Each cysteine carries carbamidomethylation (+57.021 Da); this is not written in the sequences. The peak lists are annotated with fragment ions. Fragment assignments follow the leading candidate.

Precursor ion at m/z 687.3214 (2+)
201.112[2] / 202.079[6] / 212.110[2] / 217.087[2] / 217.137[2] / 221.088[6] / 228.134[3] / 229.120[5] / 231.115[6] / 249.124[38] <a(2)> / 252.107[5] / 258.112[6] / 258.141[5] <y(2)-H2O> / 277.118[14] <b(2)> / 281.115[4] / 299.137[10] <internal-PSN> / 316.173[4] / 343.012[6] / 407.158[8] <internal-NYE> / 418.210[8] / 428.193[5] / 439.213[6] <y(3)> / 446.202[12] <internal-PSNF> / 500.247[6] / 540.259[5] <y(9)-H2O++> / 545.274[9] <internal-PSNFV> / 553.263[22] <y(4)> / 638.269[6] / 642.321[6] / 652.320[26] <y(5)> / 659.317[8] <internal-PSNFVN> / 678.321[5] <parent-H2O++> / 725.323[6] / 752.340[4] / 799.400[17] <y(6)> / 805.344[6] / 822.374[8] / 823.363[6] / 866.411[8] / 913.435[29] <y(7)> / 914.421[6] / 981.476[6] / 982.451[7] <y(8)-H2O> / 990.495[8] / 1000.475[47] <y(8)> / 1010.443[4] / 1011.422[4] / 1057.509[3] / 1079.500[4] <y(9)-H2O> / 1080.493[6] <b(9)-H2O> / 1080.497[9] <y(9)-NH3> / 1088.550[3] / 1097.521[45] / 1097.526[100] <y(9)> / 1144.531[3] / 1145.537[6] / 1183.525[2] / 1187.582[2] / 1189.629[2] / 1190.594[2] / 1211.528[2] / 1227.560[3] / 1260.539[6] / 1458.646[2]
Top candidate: FEPSNFVNYEK (99%)
Mods: none
Monoisotopic mass: 1372.6299 Da
Precursor error: -1.2 ppm
Cleavages seen: 7 of 10
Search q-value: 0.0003
Measured neutral mass: 1372.628 Da

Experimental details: The origin of the sample is Oncorhynchus mykiss. Sample details: material: posterior intestinal mucosa; treatment: Yersinia ruckeri biotype 2 (A7959-11) bath exposure; time: 3 days post exposure; extract: FASP tryptic digest. Digestion of the proteins employed trypsin. Data were collected on TripleTOF 5600.